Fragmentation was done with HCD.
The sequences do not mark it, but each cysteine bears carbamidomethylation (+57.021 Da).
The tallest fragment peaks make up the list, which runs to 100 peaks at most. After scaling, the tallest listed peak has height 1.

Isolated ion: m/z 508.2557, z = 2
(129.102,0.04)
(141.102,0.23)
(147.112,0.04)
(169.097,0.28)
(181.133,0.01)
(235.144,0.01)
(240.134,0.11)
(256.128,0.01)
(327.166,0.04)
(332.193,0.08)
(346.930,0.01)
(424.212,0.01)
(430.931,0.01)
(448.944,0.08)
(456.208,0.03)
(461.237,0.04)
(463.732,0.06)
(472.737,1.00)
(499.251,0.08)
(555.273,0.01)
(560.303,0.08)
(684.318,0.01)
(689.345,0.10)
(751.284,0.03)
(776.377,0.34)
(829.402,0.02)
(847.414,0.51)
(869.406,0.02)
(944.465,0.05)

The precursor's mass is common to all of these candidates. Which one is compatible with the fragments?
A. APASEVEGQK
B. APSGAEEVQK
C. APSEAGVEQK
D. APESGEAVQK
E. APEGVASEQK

Option A. Totals of matched b and y ions: 17 for A, 8 for B, 10 for C, 7 for D and 7 for E.

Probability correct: 99%
Peak labels: 129.102 -> y1-H2O, 141.102 -> a2, 147.112 -> y1, 169.097 -> b2, 240.134 -> b3, 256.128 -> int. PAS, 327.166 -> b4, 332.193 -> y3, 424.212 -> y8++, 456.208 -> b5, 461.237 -> y4, 463.732 -> y9-H2O++, 472.737 -> y9++, 499.251 -> p-H2O++, 555.273 -> b6, 560.303 -> y5, 684.318 -> b7, 689.345 -> y6, 776.377 -> y7, 829.402 -> y8-H2O, 847.414 -> y8, 869.406 -> b9, 944.465 -> y9